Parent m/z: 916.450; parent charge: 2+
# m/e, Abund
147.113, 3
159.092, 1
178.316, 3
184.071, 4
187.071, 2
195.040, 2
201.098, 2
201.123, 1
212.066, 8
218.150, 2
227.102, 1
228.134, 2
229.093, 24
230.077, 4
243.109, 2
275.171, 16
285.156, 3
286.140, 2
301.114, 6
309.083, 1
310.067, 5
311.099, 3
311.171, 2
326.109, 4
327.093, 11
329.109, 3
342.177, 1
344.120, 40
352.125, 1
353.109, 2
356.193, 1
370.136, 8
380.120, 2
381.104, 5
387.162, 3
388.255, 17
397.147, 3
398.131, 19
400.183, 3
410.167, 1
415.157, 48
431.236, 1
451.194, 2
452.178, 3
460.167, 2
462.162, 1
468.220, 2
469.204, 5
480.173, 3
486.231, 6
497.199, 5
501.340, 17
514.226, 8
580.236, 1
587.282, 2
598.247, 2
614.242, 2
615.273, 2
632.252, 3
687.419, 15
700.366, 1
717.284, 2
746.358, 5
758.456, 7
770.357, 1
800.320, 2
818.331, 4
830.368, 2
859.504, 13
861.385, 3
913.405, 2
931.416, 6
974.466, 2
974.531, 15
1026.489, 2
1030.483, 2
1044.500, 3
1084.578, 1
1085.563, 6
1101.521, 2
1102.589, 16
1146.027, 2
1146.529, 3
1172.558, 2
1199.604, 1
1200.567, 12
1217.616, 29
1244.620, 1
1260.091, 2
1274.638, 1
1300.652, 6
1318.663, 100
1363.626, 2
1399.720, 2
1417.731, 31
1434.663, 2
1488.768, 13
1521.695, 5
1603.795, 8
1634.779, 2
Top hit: NNDAVTDQDTAWLLGAK - 0.45 or NNDAVTDQDTAWLIGAK - 0.45
Fragment annotation under the best match: {"y1": 147.113, "y2": 218.150, "y3": 275.171, "y4": 388.255, "y5": 501.340, "y6": 687.419, "y7": 758.456, "y8": 859.504, "y9": 974.531, "y10": 1102.589, "y11": 1217.616, "y12": 1318.663, "y13": 1417.731, "y14": 1488.768, "y15": 1603.795, "b2": 229.093, "b3": 344.120, "b4": 415.157, "b5": 514.226, "b6": 615.273, "y2-17": 201.123, "y10-18": 1084.578, "y10-17": 1085.563, "y11-18": 1199.604, "y12-18": 1300.652, "y13-18": 1399.720, "y13-18^2+": 700.366, "b2-17": 212.066, "b3-18": 326.109, "b3-17": 327.093, "b4-18": 397.147, "b4-17": 398.131, "b5-17": 497.199, "b6-17": 598.247, "a2": 201.098, "a4": 387.162, "a5": 486.231, "a6": 587.282, "internal DA": 187.071, "internal ND": 230.077, "internal DAV": 286.140, "internal NDA": 301.114, "internal NDAV": 400.183, "internal TDQD": 460.167, "Imm-W": 159.092}
Looks chimeric with: INGAVGNYNAHLSAYPEIDWEANAR (3+), giving b2 228.134, b3 285.156, b4 356.193, y4 431.236, y6 746.358, y7 861.385, b10 974.466, y10 1200.567, y11 1363.626, y12 1434.663, y13 1521.695, y14 1634.779

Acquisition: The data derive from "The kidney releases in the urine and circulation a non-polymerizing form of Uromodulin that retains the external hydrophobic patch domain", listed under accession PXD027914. Sample conditions: organism: Homo sapiens; method: Orbitrap Fusion Lumos, trypsin digest, EThcD. The proteins were cleaved with trypsin. Fragmentation method: HCD.